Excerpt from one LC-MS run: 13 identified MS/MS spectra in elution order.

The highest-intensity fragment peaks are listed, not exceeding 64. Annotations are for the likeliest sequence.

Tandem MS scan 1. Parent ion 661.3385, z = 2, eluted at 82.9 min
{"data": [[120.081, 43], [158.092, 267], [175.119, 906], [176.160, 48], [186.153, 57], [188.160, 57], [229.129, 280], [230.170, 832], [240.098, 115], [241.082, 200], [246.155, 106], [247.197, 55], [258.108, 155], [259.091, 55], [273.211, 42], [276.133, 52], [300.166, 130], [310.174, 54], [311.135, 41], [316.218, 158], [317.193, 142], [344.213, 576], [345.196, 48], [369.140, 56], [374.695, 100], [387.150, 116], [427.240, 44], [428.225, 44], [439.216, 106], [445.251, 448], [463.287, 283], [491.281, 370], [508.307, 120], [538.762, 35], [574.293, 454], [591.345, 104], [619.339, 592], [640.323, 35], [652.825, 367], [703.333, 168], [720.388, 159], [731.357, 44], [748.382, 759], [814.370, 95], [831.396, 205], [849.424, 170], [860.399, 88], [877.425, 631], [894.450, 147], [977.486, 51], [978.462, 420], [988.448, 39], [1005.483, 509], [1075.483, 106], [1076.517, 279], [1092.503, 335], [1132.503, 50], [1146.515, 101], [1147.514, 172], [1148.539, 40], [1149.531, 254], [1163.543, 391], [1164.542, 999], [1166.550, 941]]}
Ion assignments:
175.119	y1 +R
246.155	y2 +A
317.193	y3 +A
445.251	y4 +Q
574.293	y5 +E
703.333	y6 +E
831.396	y7 +Q
978.462	y8 +F
344.213	b1 +[TMT6plex]-N
491.281	b2 +F
619.339	b3 +Q
748.382	b4 +E
877.425	b5 +E
1005.483	b6 +Q
1076.517	b7 +A
158.092	y1-NH3
229.129	y2-NH3
300.166	y3-NH3
427.240	y4-H2O
428.225	y4-NH3
814.370	y7-NH3
731.357	b4-NH3
860.399	b5-NH3
988.448	b6-NH3
316.218	a1
463.287	a2
591.345	a3
720.388	a4
849.424	a5
977.486	a6
652.825	prec-NH3^2
240.098	internal QE-H2O
241.082	internal EE-H2O
258.108	internal QE
259.091	internal EE
276.133	internal FQ
369.140	internal QEE-H2O
387.150	internal QEE
120.081	Imm-F
230.170	whole tag
Putative IDs:
1. [TMT6plex]-NFQEEQAAR	0.99
PTMs: a TMT 6/10/11-plex tag on the N-terminus
Monoisotopic mass: 1320.6625 Da
Precursor error: -0.1 ppm
Explained intensity: 71%
Cleavages seen: 8 of 8
Protein's organism: Homo sapiens
Order not shown by the fragments: none

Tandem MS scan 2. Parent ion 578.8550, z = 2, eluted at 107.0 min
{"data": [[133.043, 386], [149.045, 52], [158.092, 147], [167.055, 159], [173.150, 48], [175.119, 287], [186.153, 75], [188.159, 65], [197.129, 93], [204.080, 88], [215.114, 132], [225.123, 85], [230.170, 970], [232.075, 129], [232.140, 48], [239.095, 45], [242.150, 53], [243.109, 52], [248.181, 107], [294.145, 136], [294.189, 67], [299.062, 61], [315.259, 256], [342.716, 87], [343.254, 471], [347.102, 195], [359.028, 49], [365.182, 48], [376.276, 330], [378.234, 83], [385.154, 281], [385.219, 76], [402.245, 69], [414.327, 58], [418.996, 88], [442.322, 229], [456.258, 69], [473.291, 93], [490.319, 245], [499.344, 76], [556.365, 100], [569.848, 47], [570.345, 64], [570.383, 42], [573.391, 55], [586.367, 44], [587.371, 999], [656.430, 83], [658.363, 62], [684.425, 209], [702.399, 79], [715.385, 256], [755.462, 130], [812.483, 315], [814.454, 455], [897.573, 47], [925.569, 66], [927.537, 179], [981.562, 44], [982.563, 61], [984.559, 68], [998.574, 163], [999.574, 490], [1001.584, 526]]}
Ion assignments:
175.119	y1 +R
232.140	y2 +G
402.245	y4 +GL
658.363	y7 +GQA
715.385	y8 +G
814.454	y9 +V
343.254	b1 +[TMT6plex]-L
442.322	b2 +V
499.344	b3 +G
556.365	b4 +G
684.425	b5 +Q
755.462	b6 +A
812.483	b7 +G
925.569	b8 +L
158.092	y1-NH3
215.114	y2-NH3
385.219	y4-NH3
456.258	y5-NH3
315.259	a1
414.327	a2
656.430	a5
897.573	a8
569.848	prec-H2O^2
570.345	prec-NH3^2
242.150	internal AGL
243.109	internal GGQ
230.170	whole tag
Putative IDs:
1. [TMT6plex]-LVGGQAGLGR	0.99
PTMs: a TMT 6/10/11-plex tag on the N-terminus
Monoisotopic mass: 1155.6927 Da
Precursor error: +2.4 ppm
Explained intensity: 45%
Cleavages seen: 9 of 9
Protein's organism: Homo sapiens
Order not shown by the fragments: none

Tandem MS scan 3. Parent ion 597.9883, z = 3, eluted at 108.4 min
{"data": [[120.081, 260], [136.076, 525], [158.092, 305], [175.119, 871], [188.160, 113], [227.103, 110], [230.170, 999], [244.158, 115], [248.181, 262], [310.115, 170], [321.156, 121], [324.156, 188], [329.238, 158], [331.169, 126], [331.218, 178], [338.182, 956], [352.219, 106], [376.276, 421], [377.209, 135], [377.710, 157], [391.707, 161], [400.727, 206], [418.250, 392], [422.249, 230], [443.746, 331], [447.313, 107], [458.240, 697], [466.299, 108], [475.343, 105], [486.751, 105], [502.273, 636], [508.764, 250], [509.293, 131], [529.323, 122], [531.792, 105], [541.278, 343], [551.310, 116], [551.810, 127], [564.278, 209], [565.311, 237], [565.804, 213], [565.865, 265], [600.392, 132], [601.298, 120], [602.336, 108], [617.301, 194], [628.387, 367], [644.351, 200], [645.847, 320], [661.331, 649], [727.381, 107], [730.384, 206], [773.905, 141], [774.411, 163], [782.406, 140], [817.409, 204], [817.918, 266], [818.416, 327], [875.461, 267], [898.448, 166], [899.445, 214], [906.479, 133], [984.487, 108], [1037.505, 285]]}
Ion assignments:
175.119	y1 +R
502.273	y5
617.301	y6 +D
730.384	y7 +L
443.746	y8^2 +R
331.218	b1 +[TMT6plex]-T
418.250	b2 +S
628.387	b4 +PL
906.479	b6 +YD
531.792	b7^2 +R
645.847	b9^2 +LD
773.905	b12^2 +AQG
158.092	y1-NH3
984.487	y9-NH3
600.392	a4
136.076	Imm-Y
230.170	whole tag
774.411	b12^2+i
Putative IDs:
1. [TMT6plex]-TSPLYDRLDAQGAR	0.99
PTMs: a TMT 6/10/11-plex tag on the N-terminus
Monoisotopic mass: 1790.9478 Da
Precursor error: -2.6 ppm
Explained intensity: 37%
Cleavages seen: 9 of 13
Protein's organism: Homo sapiens
Order not shown by the fragments: P3-L4, Y5-D6, A10-G12

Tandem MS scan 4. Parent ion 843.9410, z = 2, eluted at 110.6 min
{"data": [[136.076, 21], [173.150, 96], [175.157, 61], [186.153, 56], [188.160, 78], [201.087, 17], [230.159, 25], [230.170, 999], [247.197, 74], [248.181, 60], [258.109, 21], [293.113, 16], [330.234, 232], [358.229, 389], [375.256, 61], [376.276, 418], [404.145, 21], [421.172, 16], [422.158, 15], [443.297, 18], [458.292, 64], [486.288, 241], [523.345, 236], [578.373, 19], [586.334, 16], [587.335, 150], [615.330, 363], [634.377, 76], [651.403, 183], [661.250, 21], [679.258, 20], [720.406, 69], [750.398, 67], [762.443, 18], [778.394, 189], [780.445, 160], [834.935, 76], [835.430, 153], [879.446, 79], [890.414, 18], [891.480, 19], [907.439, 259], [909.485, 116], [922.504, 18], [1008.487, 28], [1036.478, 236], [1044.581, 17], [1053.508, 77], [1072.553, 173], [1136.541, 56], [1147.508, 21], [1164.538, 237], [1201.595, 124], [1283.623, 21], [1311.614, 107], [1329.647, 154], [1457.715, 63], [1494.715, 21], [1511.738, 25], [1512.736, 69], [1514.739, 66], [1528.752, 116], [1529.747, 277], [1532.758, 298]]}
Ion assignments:
376.276	y1 +K[TMT6plex]
523.345	y2 +F
651.403	y3 +Q
780.445	y4 +E
909.485	y5 +E
1072.553	y6 +Y
1201.595	y7 +E
1329.647	y8 +Q
358.229	b1 +[TMT6plex]-Q
486.288	b2 +Q
615.330	b3 +E
778.394	b4 +Y
907.439	b5 +E
1036.478	b6 +E
1164.538	b7 +Q
1311.614	b8 +F
634.377	y3-NH3
762.443	y4-H2O
891.480	y5-H2O
890.414	b5-NH3
1147.508	b7-NH3
330.234	a1
458.292	a2
587.335	a3
750.398	a4
879.446	a5
1008.487	a6
1136.541	a7
834.935	prec-H2O^2
835.430	prec-NH3^2
258.109	internal QE
293.113	internal EY
404.145	internal EYE-H2O
421.172	internal QEY
422.158	internal EYE
136.076	Imm-Y
230.170	whole tag
Putative IDs:
1. [TMT6plex]-QQEYEEQFK[TMT6plex]	0.99
PTMs: a TMT 6/10/11-plex tag on the N-terminus and a TMT 6/10/11-plex tag on K9
Monoisotopic mass: 1685.8666 Da
Precursor error: +0.5 ppm
Explained intensity: 77%
Cleavages seen: 8 of 8
Protein's organism: Homo sapiens
Order not shown by the fragments: none

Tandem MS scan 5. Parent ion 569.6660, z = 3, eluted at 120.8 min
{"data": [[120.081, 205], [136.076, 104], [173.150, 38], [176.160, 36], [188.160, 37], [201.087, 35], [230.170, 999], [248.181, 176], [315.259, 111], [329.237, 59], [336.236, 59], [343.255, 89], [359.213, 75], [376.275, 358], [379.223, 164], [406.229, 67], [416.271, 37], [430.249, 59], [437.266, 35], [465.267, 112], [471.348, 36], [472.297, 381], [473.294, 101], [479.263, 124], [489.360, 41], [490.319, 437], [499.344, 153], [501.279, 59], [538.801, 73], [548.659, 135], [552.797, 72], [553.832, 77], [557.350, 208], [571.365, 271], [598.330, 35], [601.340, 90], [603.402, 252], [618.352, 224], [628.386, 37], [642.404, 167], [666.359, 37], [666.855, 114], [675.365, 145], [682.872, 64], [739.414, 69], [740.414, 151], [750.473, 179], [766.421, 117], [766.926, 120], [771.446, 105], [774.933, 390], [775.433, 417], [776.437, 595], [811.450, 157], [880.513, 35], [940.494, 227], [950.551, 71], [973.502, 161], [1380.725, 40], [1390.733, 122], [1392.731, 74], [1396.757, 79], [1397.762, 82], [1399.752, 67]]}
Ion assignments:
376.275	y1 +K[TMT6plex]
490.319	y2 +N
603.402	y3 +L
750.473	y4 +F
950.551	y6 +AE
553.832	y7^2 +R
618.352	y8^2 +E
682.872	y9^2 +E
343.255	b1 +[TMT6plex]-I
472.297	b2 +E
601.340	b3 +E
379.223	b4^2 +R
479.263	b6^2 +AE
552.797	b7^2 +F
666.359	b9^2 +LN
473.294	y2-NH3
740.414	b4-NH3
811.450	b5-NH3
406.229	b5-NH3^2
940.494	b6-NH3
315.259	a1
120.081	Imm-F
230.170	whole tag
Putative IDs:
1. [TMT6plex]-IEERAEFLNK[TMT6plex]	0.99
PTMs: a TMT 6/10/11-plex tag on the N-terminus and a TMT 6/10/11-plex tag on K10
Monoisotopic mass: 1705.9769 Da
Precursor error: -0.4 ppm
Explained intensity: 49%
Cleavages seen: 8 of 9
Protein's organism: Homo sapiens
Order not shown by the fragments: A5-E6

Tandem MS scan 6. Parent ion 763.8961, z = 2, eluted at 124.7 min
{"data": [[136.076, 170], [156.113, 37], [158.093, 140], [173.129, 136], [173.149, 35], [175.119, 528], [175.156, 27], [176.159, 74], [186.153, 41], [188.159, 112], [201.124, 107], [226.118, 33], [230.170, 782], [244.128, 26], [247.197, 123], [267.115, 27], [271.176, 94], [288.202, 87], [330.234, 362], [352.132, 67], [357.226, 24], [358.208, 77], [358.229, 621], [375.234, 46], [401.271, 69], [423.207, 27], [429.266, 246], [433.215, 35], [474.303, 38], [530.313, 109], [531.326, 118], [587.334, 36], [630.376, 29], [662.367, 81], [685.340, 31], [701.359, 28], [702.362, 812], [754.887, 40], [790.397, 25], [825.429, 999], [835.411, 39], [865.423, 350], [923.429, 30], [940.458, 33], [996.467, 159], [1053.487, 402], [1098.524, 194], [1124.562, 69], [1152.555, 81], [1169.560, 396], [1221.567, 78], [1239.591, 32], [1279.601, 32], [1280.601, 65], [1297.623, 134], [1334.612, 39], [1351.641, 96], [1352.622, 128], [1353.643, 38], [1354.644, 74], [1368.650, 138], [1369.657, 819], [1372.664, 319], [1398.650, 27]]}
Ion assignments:
175.119	y1 +R
288.202	y2 +L
375.234	y3 +S
474.303	y4 +V
531.326	y5 +G
662.367	y6 +M
825.429	y7 +Y
940.458	y8 +D
1098.524	y10 +TG
1169.560	y11 +A
358.229	b1 +[TMT6plex]-Q
429.266	b2 +A
530.313	b3 +T
587.334	b4 +G
702.362	b5 +D
865.423	b6 +Y
996.467	b7 +M
1053.487	b8 +G
1152.555	b9 +V
1239.591	b10 +S
158.093	y1-NH3
271.176	y2-NH3
357.226	y3-H2O
358.208	y3-NH3
923.429	y8-NH3
685.340	b5-NH3
1221.567	b10-H2O
330.234	a1
401.271	a2
1124.562	a9
754.887	prec-H2O^2
173.129	internal SL-CO
201.124	internal SL
226.118	internal GVS-H2O
244.128	internal GVS
352.132	internal YMG
136.076	Imm-Y
230.170	whole tag
Putative IDs:
1. [TMT6plex]-QATGDYMGVSLR	0.99
PTMs: a TMT 6/10/11-plex tag on the N-terminus
Monoisotopic mass: 1525.7762 Da
Precursor error: +1.0 ppm
Explained intensity: 75%
Cleavages seen: 11 of 11
Protein's organism: Homo sapiens
Order not shown by the fragments: none

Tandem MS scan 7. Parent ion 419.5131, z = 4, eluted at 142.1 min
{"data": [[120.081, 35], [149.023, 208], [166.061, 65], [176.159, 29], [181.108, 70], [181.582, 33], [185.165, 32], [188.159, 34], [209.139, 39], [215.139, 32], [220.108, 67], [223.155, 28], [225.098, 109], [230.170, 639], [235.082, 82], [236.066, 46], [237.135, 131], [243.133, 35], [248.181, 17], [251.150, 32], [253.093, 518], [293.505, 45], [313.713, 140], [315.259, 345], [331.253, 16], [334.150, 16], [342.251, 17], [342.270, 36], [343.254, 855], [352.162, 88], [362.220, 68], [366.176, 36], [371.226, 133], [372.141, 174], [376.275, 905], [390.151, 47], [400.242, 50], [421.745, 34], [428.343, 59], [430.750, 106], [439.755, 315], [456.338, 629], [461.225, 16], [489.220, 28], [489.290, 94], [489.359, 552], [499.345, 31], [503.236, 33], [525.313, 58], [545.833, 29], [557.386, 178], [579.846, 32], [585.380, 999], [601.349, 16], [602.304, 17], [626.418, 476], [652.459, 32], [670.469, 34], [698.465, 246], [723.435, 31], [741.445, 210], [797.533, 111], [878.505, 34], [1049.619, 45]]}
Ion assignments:
376.275	y1 +K[TMT6plex]
489.359	y2 +L
626.418	y3 +H
313.713	y3^2
741.445	y4 +D
371.226	y4^2
878.505	y5 +H
439.755	y5^2
293.505	y5^3
489.290	y6^2 +V
545.833	y7^2 +L
343.254	b1 +[TMT6plex]-I
456.338	b2 +L
585.380	b3 +E
698.465	b4 +L
797.533	b5 +V
1049.619	b7 +HD
525.313	b7^2
723.435	y4-H2O
362.220	y4-H2O^2
430.750	y5-H2O^2
601.349	y8-H2O^2
315.259	a1
428.343	a2
557.386	a3
670.469	a4
209.139	internal VH-CO
215.139	internal LE-CO
223.155	internal HL-CO
225.098	internal HD-CO
237.135	internal VH
243.133	internal LE
251.150	internal HL
253.093	internal HD
352.162	internal VHD
366.176	internal DHL
390.151	internal HDH
489.220	internal VHDH
503.236	internal HDHL
230.170	whole tag
Putative IDs:
1. [TMT6plex]-ILELVHDHLK[TMT6plex]	0.99
PTMs: a TMT 6/10/11-plex tag on the N-terminus and a TMT 6/10/11-plex tag on K10
Monoisotopic mass: 1674.0234 Da
Precursor error: -0.1 ppm
Explained intensity: 88%
Cleavages seen: 9 of 9
Protein's organism: Homo sapiens
Order not shown by the fragments: none

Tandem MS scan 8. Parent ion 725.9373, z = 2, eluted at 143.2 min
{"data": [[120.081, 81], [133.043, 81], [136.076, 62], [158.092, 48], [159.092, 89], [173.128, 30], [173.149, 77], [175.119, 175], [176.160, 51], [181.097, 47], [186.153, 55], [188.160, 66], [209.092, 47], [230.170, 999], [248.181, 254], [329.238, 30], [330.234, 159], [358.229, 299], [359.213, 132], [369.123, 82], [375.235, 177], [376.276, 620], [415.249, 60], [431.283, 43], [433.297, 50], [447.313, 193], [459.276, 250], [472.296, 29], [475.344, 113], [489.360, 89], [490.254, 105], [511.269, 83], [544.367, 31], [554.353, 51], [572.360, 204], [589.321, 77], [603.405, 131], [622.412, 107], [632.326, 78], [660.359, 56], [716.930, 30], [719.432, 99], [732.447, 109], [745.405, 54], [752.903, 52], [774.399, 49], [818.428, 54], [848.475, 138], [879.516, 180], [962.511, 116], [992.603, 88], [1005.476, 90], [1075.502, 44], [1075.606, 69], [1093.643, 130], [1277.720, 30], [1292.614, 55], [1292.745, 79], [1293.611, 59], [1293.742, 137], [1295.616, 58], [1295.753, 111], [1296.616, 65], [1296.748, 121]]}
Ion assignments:
376.276	y1 +K[TMT6plex]
489.360	y2 +L
603.405	y3 +N
732.447	y4 +E
879.516	y5 +F
992.603	y6 +I
1093.643	y7 +T
358.229	b1 +[TMT6plex]-Q
459.276	b2 +T
572.360	b3 +I
719.432	b4 +F
848.475	b5 +E
962.511	b6 +N
1075.606	b7 +L
554.353	b3-H2O
330.234	a1
431.283	a2
544.367	a3
716.930	prec-H2O^2
120.081	Imm-F
230.170	whole tag
Putative IDs:
1. [TMT6plex]-QTIFENLK[TMT6plex]	0.99
PTMs: a TMT 6/10/11-plex tag on the N-terminus and a TMT 6/10/11-plex tag on K8
Monoisotopic mass: 1449.8597 Da
Precursor error: +0.2 ppm
Explained intensity: 53%
Cleavages seen: 7 of 7
Protein's organism: Homo sapiens
Order not shown by the fragments: none
Apparently also in the isolation window: [TMT6plex]-EMVANWDSLR (2+), giving y1 175.119, y3 375.235, b2 490.254, b3 589.321, b4 660.359, b5 774.399, b7 1075.502

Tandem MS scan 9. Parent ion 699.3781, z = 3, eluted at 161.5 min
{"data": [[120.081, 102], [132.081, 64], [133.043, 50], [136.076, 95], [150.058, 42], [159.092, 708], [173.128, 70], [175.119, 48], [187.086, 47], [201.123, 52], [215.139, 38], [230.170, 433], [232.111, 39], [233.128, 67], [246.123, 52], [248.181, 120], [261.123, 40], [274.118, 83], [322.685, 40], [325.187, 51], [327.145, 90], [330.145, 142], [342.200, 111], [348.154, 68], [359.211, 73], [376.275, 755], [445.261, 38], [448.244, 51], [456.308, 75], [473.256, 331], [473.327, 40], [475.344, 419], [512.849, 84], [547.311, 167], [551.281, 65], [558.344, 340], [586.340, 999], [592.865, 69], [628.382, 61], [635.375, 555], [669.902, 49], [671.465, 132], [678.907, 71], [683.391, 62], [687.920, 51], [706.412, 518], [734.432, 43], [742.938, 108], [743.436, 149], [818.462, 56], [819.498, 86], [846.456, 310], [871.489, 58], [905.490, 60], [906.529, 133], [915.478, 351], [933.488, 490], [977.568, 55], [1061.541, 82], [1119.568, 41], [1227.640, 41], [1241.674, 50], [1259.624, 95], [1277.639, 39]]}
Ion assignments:
376.275	y1 +K[TMT6plex]
475.344	y2 +V
635.375	y3 +C[Carbamidomethyl]
706.412	y4 +A
819.498	y5 +L
906.529	y6 +S
977.568	y7 +A
359.211	b1 +[TMT6plex]-E
473.256	b2 +N
586.340	b3 +I
683.391	b4 +P
846.456	b5 +Y
933.488	b6 +S
1119.568	b7 +W
1277.639	b9 +AS
915.478	b6-H2O
1259.624	b9-H2O
445.261	a2
558.344	a3
818.462	a5
905.490	a6
173.128	internal SL-CO
201.123	internal SL
233.128	internal PY-CO
246.123	internal SW-CO
261.123	internal PY
274.118	internal SW
325.187	internal NIP
330.145	internal PYS-H2O
348.154	internal PYS
133.043	Imm-C(cam)
136.076	Imm-Y
159.092	Imm-W
230.170	whole tag
Putative IDs:
1. [TMT6plex]-ENIPYSWASLAC[Carbamidomethyl]VK[TMT6plex]	0.99
PTMs: a TMT 6/10/11-plex tag on the N-terminus, carbamidomethylation on C12 and a TMT 6/10/11-plex tag on K14
Monoisotopic mass: 2095.1178 Da
Precursor error: -2.5 ppm
Explained intensity: 78%
Cleavages seen: 13 of 13
Order not shown by the fragments: none

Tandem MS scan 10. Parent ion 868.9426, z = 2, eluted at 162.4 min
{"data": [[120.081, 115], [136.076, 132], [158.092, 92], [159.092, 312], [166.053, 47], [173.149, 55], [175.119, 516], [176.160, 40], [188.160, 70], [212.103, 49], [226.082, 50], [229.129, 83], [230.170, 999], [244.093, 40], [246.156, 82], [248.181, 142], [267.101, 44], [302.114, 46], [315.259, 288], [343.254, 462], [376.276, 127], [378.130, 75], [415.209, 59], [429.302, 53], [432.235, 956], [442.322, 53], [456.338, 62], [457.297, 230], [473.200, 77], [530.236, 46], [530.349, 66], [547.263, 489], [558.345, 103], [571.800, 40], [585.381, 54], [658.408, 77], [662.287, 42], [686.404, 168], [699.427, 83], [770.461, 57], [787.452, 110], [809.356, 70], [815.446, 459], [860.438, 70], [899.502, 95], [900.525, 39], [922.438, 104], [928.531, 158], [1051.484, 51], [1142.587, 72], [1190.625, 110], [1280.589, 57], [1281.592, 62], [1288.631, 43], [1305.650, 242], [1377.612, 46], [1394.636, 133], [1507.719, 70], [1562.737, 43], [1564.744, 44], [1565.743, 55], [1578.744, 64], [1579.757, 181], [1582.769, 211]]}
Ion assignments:
175.119	y1 +R
246.156	y2 +A
432.235	y3 +W
547.263	y4 +D
662.287	y5 +D
809.356	y6 +F
922.438	y7 +I
1051.484	y8 +E
1280.589	y10 +TQ
1394.636	y11 +N
343.254	b1 +[TMT6plex]-L
457.297	b2 +N
558.345	b3 +T
686.404	b4 +Q
815.446	b5 +E
928.531	b6 +I
1190.625	b8 +FD
1305.650	b9 +D
158.092	y1-NH3
229.129	y2-NH3
415.209	y3-NH3
530.236	y4-NH3
1377.612	y11-NH3
1288.631	b9-NH3
315.259	a1
429.302	a2
530.349	a3
658.408	a4
787.452	a5
860.438	prec-NH3^2
302.114	internal DW
378.130	internal FDD
473.200	internal NTQE
120.081	Imm-F
159.092	Imm-W
230.170	whole tag
1281.592	y10+i
Putative IDs:
1. [TMT6plex]-LNTQEIFDDWAR	0.99
PTMs: a TMT 6/10/11-plex tag on the N-terminus
Monoisotopic mass: 1735.8732 Da
Precursor error: -1.5 ppm
Explained intensity: 78%
Cleavages seen: 11 of 11
Protein's organism: Homo sapiens
Order not shown by the fragments: none

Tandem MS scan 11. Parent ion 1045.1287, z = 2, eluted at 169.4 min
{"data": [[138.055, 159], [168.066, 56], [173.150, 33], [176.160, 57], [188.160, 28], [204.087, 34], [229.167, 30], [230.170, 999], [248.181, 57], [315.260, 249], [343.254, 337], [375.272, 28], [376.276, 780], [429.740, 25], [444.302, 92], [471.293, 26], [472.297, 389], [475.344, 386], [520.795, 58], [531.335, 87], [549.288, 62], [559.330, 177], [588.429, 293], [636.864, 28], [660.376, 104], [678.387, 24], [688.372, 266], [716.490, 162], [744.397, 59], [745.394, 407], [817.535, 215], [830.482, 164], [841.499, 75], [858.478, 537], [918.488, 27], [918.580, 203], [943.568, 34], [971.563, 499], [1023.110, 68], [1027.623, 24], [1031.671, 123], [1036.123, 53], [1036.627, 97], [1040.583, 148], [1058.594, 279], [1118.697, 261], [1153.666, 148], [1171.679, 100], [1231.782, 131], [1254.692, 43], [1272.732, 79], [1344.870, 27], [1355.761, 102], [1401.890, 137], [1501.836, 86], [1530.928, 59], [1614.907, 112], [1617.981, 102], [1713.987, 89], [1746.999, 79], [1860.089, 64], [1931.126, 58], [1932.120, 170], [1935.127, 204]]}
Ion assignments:
376.276	y1 +K[TMT6plex]
475.344	y2 +V
588.429	y3 +L
716.490	y4 +Q
817.535	y5 +T
918.580	y6 +T
1031.671	y7 +L
1118.697	y8 +S
1231.782	y9 +L
1344.870	y10 +L
1401.890	y11 +G
1530.928	y12 +E
1746.999	y14 +ES
343.254	b1 +[TMT6plex]-I
472.297	b2 +E
559.330	b3 +S
688.372	b4 +E
745.394	b5 +G
858.478	b6 +L
971.563	b7 +L
1058.594	b8 +S
1171.679	b9 +L
1272.732	b10 +T
1501.836	b12 +TQ
1614.907	b13 +L
1713.987	b14 +V
1040.583	b8-H2O
1153.666	b9-H2O
1355.761	b11-H2O
315.260	a1
444.302	a2
531.335	a3
660.376	a4
830.482	a6
943.568	a7
1036.123	prec-H2O^2
1036.627	prec-NH3^2
230.170	whole tag
Putative IDs:
1. [TMT6plex]-IESEGLLSLTTQLVK[TMT6plex]	0.99
PTMs: a TMT 6/10/11-plex tag on the N-terminus and a TMT 6/10/11-plex tag on K15
Monoisotopic mass: 2088.2448 Da
Precursor error: -0.9 ppm
Explained intensity: 84%
Cleavages seen: 14 of 14
Protein's organism: Homo sapiens
Order not shown by the fragments: none

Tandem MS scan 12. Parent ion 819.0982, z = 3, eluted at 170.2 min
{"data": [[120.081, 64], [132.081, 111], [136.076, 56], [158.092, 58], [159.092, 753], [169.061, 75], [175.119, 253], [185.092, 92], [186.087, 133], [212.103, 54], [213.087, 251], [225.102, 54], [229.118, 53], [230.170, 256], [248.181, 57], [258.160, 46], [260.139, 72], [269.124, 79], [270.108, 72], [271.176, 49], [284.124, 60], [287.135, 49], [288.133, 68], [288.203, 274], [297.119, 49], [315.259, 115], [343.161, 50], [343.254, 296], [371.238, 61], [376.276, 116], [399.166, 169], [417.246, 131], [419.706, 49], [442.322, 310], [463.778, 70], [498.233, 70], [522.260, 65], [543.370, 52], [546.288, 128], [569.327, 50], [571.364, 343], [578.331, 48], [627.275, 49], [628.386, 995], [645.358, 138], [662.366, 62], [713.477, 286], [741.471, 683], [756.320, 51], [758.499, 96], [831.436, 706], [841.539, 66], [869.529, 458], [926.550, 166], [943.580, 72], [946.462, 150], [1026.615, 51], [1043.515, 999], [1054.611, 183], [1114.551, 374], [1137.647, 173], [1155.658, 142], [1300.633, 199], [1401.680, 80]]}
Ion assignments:
175.119	y1 +R
288.203	y2 +L
417.246	y3 +E
546.288	y4 +E
645.358	y5 +V
831.436	y6 +W
946.462	y7 +D
1043.515	y8 +P
522.260	y8^2
1114.551	y9 +A
1300.633	y10 +W
1401.680	y11 +T
343.254	b1 +[TMT6plex]-L
442.322	b2 +V
571.364	b3 +E
628.386	b4 +G
741.471	b5 +L
869.529	b6 +Q
926.550	b7 +G
1054.611	b8 +Q
1155.658	b9 +T
158.092	y1-NH3
271.176	y2-NH3
1137.647	b9-H2O
315.259	a1
543.370	a3
713.477	a5
841.539	a6
1026.615	a8
185.092	internal PD-CO
186.087	internal QG
213.087	internal PD
229.118	internal VE
260.139	internal TW-CO
269.124	internal GQT-H2O
284.124	internal APD
287.135	internal GQT
288.133	internal TW
399.166	internal PDW
498.233	internal PDWV
627.275	internal PDWVE
756.320	internal PDWVEE
159.092	Imm-W
230.170	whole tag
Putative IDs:
1. [TMT6plex]-LVEGLQGQTWAPDWVEELR	0.99
PTMs: a TMT 6/10/11-plex tag on the N-terminus
Monoisotopic mass: 2454.2746 Da
Precursor error: -0.8 ppm
Explained intensity: 89%
Cleavages seen: 18 of 18
Protein's organism: Homo sapiens
Order not shown by the fragments: none

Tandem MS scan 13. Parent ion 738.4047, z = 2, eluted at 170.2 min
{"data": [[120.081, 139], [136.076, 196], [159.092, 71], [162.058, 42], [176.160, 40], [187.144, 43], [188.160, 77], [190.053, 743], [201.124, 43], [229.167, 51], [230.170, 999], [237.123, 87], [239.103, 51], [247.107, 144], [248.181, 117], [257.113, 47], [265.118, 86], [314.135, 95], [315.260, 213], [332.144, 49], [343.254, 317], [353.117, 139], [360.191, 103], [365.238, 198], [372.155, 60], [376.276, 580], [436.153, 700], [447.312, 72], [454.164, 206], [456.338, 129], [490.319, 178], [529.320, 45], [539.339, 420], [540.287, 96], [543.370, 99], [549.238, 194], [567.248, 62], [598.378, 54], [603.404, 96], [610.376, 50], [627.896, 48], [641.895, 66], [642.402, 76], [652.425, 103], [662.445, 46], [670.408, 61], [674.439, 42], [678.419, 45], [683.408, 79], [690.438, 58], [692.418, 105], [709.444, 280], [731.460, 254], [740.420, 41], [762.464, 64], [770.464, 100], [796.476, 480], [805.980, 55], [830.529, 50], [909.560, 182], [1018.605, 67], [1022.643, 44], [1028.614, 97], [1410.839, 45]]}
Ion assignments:
376.276	y1 +K[TMT6plex]
539.339	y2 +Y
652.425	y3 +L
709.444	y4 +G
796.476	y5 +S
909.560	y6 +L
1022.643	y7 +L
190.053	b1 +[Acetyl]-M[Oxidation]
353.117	b2 +Y
454.164	b3 +T
567.248	b4 +L
692.418	y4-NH3
436.153	b3-H2O
549.238	b4-H2O
162.058	a1
201.124	internal LS
237.123	internal YT-CO
247.107	internal YT-H2O
265.118	internal YT
136.076	Imm-Y
230.170	whole tag
Putative IDs:
1. [Acetyl]-M[Oxidation]YTLLSGLYK[TMT6plex]	0.99
PTMs: acetylation on the N-terminus, oxidation on M1 and a TMT 6/10/11-plex tag on K10
Monoisotopic mass: 1474.7944 Da
Precursor error: +0.3 ppm
Explained intensity: 61%
Cleavages seen: 9 of 9
Protein's organism: Homo sapiens
Order not shown by the fragments: none

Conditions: The sample was taken from Homo sapiens. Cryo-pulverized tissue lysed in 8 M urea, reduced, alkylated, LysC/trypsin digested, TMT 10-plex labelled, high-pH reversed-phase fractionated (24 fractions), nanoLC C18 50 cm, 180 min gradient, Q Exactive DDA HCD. Protein digestion was performed with trypsin. MS/MS on Q Exactive, fragmentation by HCD.